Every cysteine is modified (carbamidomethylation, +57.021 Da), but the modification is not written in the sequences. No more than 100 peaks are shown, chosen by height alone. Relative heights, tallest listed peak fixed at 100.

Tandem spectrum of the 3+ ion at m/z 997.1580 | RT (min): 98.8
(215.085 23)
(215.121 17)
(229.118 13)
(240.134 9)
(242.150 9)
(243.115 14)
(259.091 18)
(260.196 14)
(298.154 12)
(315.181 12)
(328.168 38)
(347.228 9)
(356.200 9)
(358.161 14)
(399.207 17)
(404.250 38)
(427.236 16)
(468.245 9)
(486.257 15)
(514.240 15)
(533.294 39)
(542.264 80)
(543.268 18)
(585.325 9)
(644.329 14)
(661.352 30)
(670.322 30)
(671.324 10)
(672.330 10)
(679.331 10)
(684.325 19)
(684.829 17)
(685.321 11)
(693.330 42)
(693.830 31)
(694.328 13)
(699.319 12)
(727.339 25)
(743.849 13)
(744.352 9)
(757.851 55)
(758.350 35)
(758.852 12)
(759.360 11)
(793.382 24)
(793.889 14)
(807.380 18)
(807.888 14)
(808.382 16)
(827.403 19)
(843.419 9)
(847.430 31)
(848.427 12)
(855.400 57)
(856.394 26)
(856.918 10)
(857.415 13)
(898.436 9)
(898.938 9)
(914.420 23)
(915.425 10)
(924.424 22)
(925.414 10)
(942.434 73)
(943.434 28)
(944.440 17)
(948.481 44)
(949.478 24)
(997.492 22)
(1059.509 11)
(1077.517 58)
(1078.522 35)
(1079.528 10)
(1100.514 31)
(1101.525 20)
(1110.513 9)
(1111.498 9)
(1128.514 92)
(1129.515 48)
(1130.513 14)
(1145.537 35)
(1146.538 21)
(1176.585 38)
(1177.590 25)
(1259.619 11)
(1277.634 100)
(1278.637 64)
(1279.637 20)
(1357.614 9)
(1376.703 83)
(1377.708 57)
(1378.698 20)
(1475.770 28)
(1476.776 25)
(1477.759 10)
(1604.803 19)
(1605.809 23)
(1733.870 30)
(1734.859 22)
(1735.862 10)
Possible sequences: none found
Observed mass: 2988.452 Da

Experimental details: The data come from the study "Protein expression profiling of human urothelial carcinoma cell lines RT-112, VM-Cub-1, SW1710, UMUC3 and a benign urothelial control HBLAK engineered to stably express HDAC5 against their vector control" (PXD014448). The biological material was derived from Homo sapiens. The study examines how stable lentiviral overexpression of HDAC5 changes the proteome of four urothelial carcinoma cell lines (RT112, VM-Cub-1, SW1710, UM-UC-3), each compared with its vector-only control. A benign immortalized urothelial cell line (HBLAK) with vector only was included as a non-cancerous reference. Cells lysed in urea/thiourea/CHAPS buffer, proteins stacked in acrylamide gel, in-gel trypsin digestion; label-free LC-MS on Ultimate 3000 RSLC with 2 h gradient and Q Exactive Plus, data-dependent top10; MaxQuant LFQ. The sample: strain: SW1710; material: cultured cells; genotype: HDAC5 overexpression (lentiviral); health: urothelial carcinoma; medium: DMEM GlutaMAX with 10% fetal calf serum. Peptides were generated by digestion with trypsin. Fragmentation by HCD.